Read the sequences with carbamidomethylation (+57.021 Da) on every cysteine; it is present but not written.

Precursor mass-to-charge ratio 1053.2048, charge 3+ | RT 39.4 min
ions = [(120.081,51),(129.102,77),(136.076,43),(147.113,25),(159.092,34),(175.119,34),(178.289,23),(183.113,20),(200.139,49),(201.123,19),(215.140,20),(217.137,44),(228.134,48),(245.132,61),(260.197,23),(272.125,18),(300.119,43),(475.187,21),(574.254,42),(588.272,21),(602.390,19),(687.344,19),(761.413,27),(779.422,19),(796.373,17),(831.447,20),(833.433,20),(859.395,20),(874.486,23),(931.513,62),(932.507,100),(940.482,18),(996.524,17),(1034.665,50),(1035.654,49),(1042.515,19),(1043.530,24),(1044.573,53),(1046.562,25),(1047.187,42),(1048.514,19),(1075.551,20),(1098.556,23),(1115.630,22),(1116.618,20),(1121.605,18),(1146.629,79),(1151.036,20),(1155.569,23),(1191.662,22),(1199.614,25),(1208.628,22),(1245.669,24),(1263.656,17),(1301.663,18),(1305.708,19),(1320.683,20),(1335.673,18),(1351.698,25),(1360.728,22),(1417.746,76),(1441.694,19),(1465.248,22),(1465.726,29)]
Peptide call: QVVEGGYEVLN(deam)MKGYTSWAIGLSVTDLAR
Probability: 35%
Runners-up: QVVEGGYEVLNMKGYTSWAIGLSVTDLAR via the M+1 peak 25%
Neutral mass: 3156.593 Da
Ion assignments, assuming the first: y1 = 175.119 | y7 = 761.413 | y8 = 874.486 | y9 = 931.513 | y11 = 1115.630 | y19^2 = 1042.515 | y25^2 = 1351.698 | y27^2 = 1465.726 | b2 = 228.134 | b19-18^2 = 1048.514 | a2 = 200.139 | precursor-18^3 = 1047.187 | imm. Y = 136.076 | imm. W = 159.092

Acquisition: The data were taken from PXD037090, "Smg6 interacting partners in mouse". The sample comes from Mus musculus. Experimental condition: material: chromatoid body from testis; genotype: Smg6 germ-cell conditional knockout (Ngn3-Cre); extract: DDX4 immunoprecipitation (chromatoid body isolation). Proteins were subjected to digestion with trypsin. Instrument: LTQ Orbitrap Elite (fragmentation by HCD).